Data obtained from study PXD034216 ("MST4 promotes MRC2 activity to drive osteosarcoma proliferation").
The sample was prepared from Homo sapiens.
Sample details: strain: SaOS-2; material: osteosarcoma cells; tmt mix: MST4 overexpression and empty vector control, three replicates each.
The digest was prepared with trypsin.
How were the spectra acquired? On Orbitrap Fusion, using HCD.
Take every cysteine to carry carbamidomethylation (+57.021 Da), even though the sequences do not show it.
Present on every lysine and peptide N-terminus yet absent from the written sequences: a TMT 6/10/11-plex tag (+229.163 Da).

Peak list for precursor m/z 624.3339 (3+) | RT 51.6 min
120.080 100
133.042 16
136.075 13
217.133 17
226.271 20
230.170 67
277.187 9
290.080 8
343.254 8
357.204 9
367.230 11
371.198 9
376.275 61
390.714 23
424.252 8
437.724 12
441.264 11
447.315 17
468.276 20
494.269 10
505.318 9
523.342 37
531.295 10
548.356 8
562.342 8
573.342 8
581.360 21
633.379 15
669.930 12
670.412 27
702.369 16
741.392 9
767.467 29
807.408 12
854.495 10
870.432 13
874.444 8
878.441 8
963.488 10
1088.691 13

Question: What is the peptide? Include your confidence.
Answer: HTICEFSPFFK - 0.99

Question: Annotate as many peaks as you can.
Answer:
m/z 120.080: Imm-F
m/z 230.170: tag ion
m/z 376.275: y1
m/z 523.342: y2
m/z 767.467: y4
m/z 670.412: y3
m/z 581.360: b3
m/z 468.276: b2
m/z 133.042: Imm-C(cam)
m/z 702.369: y9++
m/z 870.432: b5
m/z 367.230: b1
m/z 854.495: y5
m/z 371.198: b4++
m/z 741.392: b4
m/z 290.080: CE internal

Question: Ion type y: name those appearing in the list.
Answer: y1, y2, y3, y4, y5 and y9.

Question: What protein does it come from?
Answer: Kinesin-like protein KIF16B (KIF16B, Q96L93), residues 1295 to 1305.

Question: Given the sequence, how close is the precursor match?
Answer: Against the calculated m/z of 624.3357, the error is -2.9 ppm.